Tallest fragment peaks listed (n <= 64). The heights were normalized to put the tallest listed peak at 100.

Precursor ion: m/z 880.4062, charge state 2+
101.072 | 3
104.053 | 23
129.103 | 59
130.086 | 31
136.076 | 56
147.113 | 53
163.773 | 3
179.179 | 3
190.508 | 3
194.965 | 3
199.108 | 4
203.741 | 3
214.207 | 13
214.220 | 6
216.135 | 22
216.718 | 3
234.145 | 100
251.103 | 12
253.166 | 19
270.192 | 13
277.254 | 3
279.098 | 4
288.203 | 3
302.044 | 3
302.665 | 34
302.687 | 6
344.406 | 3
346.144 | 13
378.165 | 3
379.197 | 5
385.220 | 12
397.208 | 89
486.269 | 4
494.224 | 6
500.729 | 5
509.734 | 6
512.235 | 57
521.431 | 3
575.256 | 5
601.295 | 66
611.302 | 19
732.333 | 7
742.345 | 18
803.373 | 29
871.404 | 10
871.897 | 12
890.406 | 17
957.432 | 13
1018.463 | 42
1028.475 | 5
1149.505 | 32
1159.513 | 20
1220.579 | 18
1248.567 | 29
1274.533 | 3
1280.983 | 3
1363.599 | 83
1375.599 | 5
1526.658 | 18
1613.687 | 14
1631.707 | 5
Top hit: IRDTDMASEMVNYSK (0.99)
Modifications: none | Elemental formula: C72H118N20O27S2 | Theoretical neutral mass: 1758.7917 Da | Matched intensity: 69% | Cleavages seen: 10 of 14 | Order not fixed by the main ion series: I1-R2, E9-N12
Fragment annotation: 104.053: imm(M), 129.103: y1-H2O, 130.086: y1-NH3, 136.076: imm(Y), 147.113: y1, 216.135: y2-H2O, 234.145: y2, 251.103: internal YS, 253.166: b2-NH3, 270.192: b2, 379.197: y3-H2O, 385.220: b3, 397.208: y3, 486.269: b4, 494.224: y4-NH3, 601.295: b5, 732.333: b6, 803.373: b7, 871.404: prec-H2O(2+), 871.897: prec-NH3(2+), 890.406: b8, 957.432: y8, 1028.475: y9, 1159.513: y10, 1274.533: y11, 1363.599: b12, 1375.599: y12, 1526.658: b13, 1613.687: b14

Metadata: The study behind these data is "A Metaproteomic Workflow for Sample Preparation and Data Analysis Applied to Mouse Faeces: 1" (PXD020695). Sample conditions: organism: mouse gut metagenome; material: faeces. For digestion, trypsin was used. Precursors were fragmented using HCD; instrument: Q Exactive HF.